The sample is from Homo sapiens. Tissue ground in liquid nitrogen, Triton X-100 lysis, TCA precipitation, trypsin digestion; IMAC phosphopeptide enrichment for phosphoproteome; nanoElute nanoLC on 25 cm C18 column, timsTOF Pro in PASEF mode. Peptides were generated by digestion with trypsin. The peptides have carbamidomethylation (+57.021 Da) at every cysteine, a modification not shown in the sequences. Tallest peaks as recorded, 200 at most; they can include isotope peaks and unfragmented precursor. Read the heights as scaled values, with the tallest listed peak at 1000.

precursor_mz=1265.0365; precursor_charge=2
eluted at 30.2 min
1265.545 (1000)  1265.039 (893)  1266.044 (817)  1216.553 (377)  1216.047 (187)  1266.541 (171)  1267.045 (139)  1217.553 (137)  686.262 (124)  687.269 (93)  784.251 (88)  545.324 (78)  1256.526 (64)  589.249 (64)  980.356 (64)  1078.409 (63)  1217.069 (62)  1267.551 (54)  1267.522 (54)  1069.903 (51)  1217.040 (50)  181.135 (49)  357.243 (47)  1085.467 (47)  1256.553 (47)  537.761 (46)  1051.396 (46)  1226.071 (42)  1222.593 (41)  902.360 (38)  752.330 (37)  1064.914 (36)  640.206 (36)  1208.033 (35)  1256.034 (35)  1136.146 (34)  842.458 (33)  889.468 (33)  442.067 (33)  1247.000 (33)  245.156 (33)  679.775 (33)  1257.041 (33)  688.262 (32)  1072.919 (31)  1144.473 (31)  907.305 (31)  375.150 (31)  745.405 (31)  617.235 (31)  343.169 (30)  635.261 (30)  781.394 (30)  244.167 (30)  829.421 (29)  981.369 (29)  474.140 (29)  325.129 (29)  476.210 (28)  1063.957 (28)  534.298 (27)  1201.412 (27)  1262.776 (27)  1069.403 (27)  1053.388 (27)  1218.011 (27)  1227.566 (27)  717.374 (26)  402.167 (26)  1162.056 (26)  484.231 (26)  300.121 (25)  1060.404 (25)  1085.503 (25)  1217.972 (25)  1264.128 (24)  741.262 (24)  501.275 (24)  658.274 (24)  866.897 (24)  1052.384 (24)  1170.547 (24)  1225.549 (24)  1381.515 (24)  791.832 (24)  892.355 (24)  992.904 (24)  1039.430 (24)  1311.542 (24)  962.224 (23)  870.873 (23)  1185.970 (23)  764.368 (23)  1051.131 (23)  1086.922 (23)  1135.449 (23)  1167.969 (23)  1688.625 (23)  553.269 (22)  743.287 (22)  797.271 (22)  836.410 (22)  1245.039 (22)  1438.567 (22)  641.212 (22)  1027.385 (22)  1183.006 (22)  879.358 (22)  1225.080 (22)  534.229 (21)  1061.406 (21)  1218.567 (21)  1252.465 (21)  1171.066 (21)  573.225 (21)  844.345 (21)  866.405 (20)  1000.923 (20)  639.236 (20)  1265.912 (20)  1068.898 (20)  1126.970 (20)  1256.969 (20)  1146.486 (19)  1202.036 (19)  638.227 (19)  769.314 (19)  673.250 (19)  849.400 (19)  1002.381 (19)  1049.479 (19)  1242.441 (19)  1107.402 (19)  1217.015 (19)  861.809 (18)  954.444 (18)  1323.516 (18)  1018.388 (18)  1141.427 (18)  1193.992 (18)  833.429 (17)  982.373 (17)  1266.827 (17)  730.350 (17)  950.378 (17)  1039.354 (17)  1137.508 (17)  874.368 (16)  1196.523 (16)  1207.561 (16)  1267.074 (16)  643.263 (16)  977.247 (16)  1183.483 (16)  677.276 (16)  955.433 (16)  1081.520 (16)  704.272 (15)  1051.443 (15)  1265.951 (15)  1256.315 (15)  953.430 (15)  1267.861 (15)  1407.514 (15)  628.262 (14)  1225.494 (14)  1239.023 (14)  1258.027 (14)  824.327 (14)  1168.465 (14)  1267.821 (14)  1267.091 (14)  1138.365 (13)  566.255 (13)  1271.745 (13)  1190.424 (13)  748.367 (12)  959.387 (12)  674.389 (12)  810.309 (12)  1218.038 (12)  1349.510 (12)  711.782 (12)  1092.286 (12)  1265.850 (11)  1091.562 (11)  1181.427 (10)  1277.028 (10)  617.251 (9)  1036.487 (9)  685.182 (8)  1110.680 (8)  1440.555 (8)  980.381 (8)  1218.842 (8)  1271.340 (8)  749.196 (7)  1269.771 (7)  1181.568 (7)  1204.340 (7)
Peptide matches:
  RADNCS(ph)PVAEEETTGSAESTLPK: 99%
Theoretical neutral mass: 2528.0738 Da
Bonds covered: 11 of 22
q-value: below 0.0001
Protein: Protein TANC1 (TANC1, Q9C0D5)
Position in protein: 265-287
Protein's organism: Homo sapiens
Stretches of unproven order: R1-D3, N4-C5, P7-V8, G15-S16, A17-E18, S19-T20, P22-K23
Fragment ions: 244.167 y2; 343.169 b3; 357.243 y3; 375.150 int(SAES); 537.761 y11-NH3²⁺; 545.324 y5; 589.249 a5; 617.235 b5; 686.262 b6-H3PO4; 687.269 b6-H3PO4 iso1; 745.405 y7; 784.251 b6; 879.358 b17-H3PO4²⁺; 889.468 y9; 953.430 b9-H3PO4; 980.356 b8; 1027.385 b19-H2O²⁺; 1051.396 b9; 1078.409 b20-NH3²⁺; 1085.467 y20-NH3²⁺; 1086.922 b20²⁺; 1091.562 y11; 1183.006 b22-H2O²⁺; 1183.483 b22-NH3²⁺; 1216.047 p-H3PO4²⁺; 1216.553 p-H3PO4²⁺ iso1; 1256.034 p-H2O²⁺; 1256.526 p-NH3²⁺; 1265.039 p²⁺; 1265.545 p²⁺ iso1